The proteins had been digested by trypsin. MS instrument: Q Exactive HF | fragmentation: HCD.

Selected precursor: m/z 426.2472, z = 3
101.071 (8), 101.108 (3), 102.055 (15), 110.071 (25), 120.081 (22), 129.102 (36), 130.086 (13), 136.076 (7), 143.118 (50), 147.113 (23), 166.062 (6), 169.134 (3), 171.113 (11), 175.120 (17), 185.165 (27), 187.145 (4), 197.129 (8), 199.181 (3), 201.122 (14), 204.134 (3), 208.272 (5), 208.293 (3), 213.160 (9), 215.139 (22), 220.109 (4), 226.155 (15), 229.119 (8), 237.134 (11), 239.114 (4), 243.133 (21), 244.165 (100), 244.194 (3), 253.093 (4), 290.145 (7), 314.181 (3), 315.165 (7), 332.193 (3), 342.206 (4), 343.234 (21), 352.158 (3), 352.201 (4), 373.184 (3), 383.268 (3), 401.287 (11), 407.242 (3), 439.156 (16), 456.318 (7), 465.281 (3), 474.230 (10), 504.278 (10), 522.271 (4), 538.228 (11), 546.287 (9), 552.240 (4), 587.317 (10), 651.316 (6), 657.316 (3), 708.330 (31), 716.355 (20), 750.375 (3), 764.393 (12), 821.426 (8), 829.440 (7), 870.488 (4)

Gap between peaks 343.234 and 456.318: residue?
They sit 113.084 apart, and that matches leucine or isoleucine (L/I) (residue mass 113.084).

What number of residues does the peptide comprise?
The peptide is 12 residues long.

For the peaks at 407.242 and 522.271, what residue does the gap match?
The residue matching the gap of 115.029 is aspartate (D), residue mass 115.027.

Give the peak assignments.
147.11 y1 +K | 244.17 y2 +P | 343.23 y3 +V | 456.32 y4 +I | 870.49 y8 | 504.28 y9^2 +H | 171.11 b2 +AV | 407.24 b4 +VH | 522.27 b5 +D | 708.33 b7 +AD | 129.10 y1-18 | 130.09 y1-17 | 226.16 y2-18 | 143.12 a2 | 169.13 internal VP-28 | 185.17 internal IV-28 | 197.13 internal VP | 201.12 internal DL-28 | 213.16 internal IV | 229.12 internal DL | 237.13 internal VH | 253.09 internal HD | 439.16 internal HDAD | 101.11 imm. K | 110.07 imm. H

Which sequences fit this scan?
- AVVHDADLIVPK	99%